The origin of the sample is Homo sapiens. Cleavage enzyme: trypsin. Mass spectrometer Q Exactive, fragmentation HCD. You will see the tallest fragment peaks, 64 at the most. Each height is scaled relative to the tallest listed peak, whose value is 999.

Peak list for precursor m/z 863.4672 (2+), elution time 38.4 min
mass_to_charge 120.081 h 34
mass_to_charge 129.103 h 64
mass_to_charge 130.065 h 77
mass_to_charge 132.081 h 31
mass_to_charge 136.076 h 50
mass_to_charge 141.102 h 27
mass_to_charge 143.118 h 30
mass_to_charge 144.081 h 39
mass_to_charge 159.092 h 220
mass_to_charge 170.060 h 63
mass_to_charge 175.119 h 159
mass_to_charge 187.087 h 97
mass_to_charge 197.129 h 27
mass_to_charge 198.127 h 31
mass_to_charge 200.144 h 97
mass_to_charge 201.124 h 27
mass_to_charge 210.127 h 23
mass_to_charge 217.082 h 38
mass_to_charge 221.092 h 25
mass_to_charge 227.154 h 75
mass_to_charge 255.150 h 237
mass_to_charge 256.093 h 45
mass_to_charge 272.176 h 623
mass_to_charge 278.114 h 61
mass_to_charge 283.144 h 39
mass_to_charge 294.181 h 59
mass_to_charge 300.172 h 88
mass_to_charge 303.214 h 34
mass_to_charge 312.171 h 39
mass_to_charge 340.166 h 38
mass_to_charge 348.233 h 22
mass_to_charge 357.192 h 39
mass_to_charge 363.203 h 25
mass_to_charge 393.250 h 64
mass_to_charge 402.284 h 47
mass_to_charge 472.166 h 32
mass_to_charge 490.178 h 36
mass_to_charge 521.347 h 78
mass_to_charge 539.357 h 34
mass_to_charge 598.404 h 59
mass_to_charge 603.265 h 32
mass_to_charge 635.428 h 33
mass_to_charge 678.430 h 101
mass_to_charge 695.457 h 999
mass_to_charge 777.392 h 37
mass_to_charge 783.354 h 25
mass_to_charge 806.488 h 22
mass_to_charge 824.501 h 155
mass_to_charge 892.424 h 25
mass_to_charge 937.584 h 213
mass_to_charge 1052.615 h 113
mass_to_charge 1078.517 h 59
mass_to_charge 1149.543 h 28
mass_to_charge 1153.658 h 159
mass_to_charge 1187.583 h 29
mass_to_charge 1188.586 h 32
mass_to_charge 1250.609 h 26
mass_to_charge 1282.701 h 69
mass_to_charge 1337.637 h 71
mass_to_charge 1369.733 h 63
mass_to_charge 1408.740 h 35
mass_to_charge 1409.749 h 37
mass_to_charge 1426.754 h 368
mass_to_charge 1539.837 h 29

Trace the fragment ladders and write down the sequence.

For the precursor at m/z 863.4672 in charge state 2+, the neutral mass is 1724.920 Da.

y fragments, read from the C-terminus, starting with one water and one proton (19.018):
y1 175.119: +156.101 = R
y2 303.214: +128.095 = K
y3 402.284: +99.070 = V
y5 598.404: +196.120 = a gap that could be P + V
y6 695.457: +97.053 = P
y7 824.501: +129.044 = E
y8 937.584: +113.083 = L/I
y9 1052.615: +115.031 = D
y10 1153.658: +101.043 = T
y11 1282.701: +129.043 = E
y12 1369.733: +87.032 = S
y13 1426.754: +57.021 = G
y14 1539.837: +113.083 = L/I
Interval from the last y ion to the full peptide (MH+): 186.09 = W

Here is the b series, read from the N-terminus and starting from a proton (1.007):
b2 300.172: +299.165 = a gap that could be L/I + W
b3 357.192: +57.020 = G

Putting the steps together: WLGSETDLEP[196.120]VKR. This is not a full sequence. I and L are not distinguished.

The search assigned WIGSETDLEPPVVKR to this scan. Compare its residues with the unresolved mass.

Gap 196.120 -> PV (196.121)
Whole peptide: calculated 1724.910 Da, measured 1724.920.

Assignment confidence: 0.99
Assigned peaks:
m/z 175.12: y1
m/z 303.21: y2
m/z 402.28: y3
m/z 598.40: y5
m/z 695.46: y6
m/z 824.50: y7
m/z 937.58: y8
m/z 1052.62: y9
m/z 1153.66: y10
m/z 1282.70: y11
m/z 1369.73: y12
m/z 1426.75: y13
m/z 1539.84: y14
m/z 300.17: b2
m/z 357.19: b3
m/z 678.43: y6-NH3
m/z 806.49: y7-H2O
m/z 1408.74: y13-H2O
m/z 272.18: a2
m/z 197.13: int(PV)
m/z 217.08: int(SE)
m/z 294.18: int(PPV)
m/z 393.25: int(PPVV)
m/z 521.35: int(PPVVK)
m/z 159.09: immonium W
m/z 1409.75: y13-H2O 13C